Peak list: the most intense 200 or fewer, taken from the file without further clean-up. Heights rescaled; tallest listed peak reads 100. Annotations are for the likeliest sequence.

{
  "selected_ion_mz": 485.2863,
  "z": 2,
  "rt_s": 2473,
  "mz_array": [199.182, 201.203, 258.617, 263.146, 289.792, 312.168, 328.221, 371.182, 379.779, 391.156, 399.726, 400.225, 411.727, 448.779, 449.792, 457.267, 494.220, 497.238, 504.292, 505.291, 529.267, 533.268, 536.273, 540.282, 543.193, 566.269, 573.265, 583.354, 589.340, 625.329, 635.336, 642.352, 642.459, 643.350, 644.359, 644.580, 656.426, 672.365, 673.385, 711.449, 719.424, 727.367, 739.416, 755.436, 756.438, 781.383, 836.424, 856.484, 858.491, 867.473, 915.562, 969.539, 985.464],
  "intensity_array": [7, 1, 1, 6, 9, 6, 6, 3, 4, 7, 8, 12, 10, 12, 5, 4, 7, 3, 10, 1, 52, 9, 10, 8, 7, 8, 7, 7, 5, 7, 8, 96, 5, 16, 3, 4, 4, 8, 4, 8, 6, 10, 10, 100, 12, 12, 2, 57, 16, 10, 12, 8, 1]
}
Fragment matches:
mz,ion
400.23,y4
529.27,y5 +E
642.35,y6 +I
755.44,y7 +L
856.48,y8 +T
328.22,b3 +LTL
312.17,y3-NH3
625.33,y6-NH3
643.35,y6 iso1
644.36,y6 iso2
756.44,y7 iso1
ID: LTLIEAGPR, 0.99
Modifications: none
Elemental formula: C43H76N12O13
Calculated monoisotopic mass: 968.5655 Da
Mass error: -7.7 ppm
Cleavages seen: 5 of 8
Measured neutral mass: 968.558 Da
Order not shown by the fragments: A6-R9

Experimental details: Protease used: trypsin. Run on timsTOF Pro.